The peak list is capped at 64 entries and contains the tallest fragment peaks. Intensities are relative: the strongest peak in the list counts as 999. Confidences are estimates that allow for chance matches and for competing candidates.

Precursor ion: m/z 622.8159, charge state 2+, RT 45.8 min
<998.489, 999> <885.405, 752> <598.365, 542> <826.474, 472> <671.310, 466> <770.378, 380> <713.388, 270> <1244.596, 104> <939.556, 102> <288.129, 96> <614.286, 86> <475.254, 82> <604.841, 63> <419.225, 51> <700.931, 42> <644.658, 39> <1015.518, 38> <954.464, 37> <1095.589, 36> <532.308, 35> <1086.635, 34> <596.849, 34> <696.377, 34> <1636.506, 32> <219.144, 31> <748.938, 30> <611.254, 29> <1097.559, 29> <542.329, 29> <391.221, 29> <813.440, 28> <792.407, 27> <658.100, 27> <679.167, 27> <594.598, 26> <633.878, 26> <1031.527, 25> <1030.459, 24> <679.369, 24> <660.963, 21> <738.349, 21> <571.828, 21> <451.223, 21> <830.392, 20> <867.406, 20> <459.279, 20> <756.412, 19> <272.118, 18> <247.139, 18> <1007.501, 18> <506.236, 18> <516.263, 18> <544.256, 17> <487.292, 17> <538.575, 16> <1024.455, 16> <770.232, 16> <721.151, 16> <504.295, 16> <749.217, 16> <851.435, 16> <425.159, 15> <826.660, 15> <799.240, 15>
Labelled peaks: y8 (998.489), y7 (885.405), y5 (671.310), y6 (770.378), y4 (614.286), b4 (475.254), a2 (219.144), y9 (1097.559), y3 (451.223), y7-H2O (867.406), DVG internal (272.118), b2 (247.139), GYER internal (506.236)
Call: FVIDVGYERF [confident, 99%]
Modifications: none; Molecular formula: C60H85N13O16; Monoisotopic mass: 1243.6237 Da; Measured neutral mass: 1243.617 Da; Order taken from the database: E8-F10

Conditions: The sample comes from Homo sapiens. Sample details: material: pleural effusion cells; clinical group: epithelioid malignant pleural mesothelioma; extract: HLA class I peptides (W6/32 immunoprecipitation). Protease: none. Mass spectrometer: Bruker Daltonics timsTOF series.